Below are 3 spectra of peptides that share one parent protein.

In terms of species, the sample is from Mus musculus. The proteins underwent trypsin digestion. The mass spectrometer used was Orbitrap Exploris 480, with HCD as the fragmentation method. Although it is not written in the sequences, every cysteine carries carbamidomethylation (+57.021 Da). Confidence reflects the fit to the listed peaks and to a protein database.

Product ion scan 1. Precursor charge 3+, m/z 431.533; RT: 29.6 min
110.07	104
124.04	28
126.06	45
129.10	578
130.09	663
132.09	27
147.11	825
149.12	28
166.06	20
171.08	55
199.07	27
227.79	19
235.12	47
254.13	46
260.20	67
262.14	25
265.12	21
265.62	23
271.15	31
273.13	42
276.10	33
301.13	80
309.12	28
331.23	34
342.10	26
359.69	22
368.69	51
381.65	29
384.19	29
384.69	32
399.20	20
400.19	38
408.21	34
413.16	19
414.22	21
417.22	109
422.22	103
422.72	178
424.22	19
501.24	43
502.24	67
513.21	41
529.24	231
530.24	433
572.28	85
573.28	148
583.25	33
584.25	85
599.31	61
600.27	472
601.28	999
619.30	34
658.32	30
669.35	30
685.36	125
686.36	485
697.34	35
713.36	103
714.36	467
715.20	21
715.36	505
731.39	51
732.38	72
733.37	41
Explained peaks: 110.07 [imm H] | 129.10 [y1-H2O+] | 130.09 [y1-NH3+] | 147.11 [y1+] | 199.07 [b2-H2O+] | 262.14 [y2+] | 359.69 [y6-H2O++] | 368.69 [y6++] | 399.20 [y3+] | 408.21 [y7-H2O++] | 417.22 [y7++] | 530.24 [y9-NH3++] | 599.31 [y5+]
Leading candidate: ESQDPHSIHDK
ID confidence: 98%

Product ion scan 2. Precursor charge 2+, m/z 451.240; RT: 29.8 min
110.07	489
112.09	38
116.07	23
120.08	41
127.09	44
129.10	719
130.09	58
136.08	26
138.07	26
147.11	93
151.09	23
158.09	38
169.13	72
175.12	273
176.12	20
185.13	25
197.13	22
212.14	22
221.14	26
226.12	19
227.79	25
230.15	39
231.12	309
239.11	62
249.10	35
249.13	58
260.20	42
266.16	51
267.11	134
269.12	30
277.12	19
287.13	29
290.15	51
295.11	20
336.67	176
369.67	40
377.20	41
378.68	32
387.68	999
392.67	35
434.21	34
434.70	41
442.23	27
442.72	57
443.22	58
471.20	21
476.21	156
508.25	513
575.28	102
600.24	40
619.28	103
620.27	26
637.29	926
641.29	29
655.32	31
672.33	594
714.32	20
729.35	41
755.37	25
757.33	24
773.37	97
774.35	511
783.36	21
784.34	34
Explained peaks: 112.09 [imm R-NH3] | 158.09 [y1-NH3+] | 175.12 [y1+] | 176.12 [y1+ M+1] | 212.14 [b2-H2O+] | 230.15 [b2+] | 290.15 [y2+] | 336.67 [y6++] | 378.68 [y7-NH3++] | 442.23 [p-H2O++] | 442.72 [p-NH3++] | 476.21 [y4+] | 575.28 [y5+] | 672.33 [y6+] | 755.37 [y7-H2O+] | 773.37 [y7+]
Leading candidate: KTPVGEDR
ID confidence: 99%

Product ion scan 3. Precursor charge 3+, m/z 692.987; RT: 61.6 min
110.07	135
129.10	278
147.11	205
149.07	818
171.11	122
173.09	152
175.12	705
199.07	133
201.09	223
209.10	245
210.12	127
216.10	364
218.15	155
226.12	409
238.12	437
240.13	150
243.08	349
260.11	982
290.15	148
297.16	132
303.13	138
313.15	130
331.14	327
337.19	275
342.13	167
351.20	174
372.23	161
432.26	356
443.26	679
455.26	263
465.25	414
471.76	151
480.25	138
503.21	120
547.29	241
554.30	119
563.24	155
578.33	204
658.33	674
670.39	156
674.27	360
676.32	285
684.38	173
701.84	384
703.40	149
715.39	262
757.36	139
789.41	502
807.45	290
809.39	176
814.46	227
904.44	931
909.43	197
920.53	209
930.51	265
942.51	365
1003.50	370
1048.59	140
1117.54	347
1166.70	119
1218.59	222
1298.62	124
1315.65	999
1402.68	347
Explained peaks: 173.09 [int(AE-CO)] | 175.12 [y1+] | 201.09 [int(AE)] | 216.10 [int(SQ)] | 243.08 [b2-NH3+] | 260.11 [b2+] | 303.13 [int(SQS)] | 313.15 [int(QSP)] | 331.14 [b3+] | 432.26 [y3+] | 658.33 [y11++] | 676.32 [y5+] | 701.84 [y12++] | 757.36 [y13-NH3++] | 789.41 [y6+] | 809.39 [y14++] | 904.44 [y7+] | 909.43 [y16++] | 1003.50 [y8+] | 1117.54 [y9+] | 1218.59 [y10+] | 1298.62 [y11-NH3+] | 1315.65 [y11+] | 1402.68 [y12+]
Leading candidate: MQAESQSPTNVDLEDKER
ID confidence: 99%

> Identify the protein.
182 kDa tankyrase-1-binding protein (Tnks1bp1, P58871).